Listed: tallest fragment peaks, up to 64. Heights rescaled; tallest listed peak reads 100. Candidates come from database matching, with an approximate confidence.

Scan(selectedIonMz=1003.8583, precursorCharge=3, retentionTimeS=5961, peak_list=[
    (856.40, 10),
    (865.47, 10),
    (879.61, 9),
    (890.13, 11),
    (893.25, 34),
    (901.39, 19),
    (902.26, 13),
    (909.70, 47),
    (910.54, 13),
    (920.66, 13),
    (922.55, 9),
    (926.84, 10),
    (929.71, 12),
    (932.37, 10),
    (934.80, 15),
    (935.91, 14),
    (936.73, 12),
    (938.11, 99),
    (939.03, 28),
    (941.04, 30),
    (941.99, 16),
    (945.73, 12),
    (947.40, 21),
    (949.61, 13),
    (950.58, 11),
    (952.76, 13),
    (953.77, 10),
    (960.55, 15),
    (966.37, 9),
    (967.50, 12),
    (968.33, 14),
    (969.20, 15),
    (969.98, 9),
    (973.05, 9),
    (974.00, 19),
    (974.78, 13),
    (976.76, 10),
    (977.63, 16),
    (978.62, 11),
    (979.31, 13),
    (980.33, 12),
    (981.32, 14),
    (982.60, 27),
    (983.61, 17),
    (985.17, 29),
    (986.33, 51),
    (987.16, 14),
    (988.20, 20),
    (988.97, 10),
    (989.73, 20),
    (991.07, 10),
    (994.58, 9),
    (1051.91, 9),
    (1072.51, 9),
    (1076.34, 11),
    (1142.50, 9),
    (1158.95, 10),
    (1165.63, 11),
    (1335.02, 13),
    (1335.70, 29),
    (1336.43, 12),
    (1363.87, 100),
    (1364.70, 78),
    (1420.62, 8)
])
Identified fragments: {"y23(3+) or b8": 909.70, "y16(2+)": 986.33, "y19(2+)": 1165.63, "y23(2+)": 1363.87}
Possible identities:
1. (+57.02)-IIGPLEDNELFNQDDFHLLENIILK 30%
Measured neutral mass: 3008.553 Da

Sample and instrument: Proteins were subjected to digestion with trypsin. The method of fragmentation was CID. Expect fragment mass errors of up to 0.5 m/z.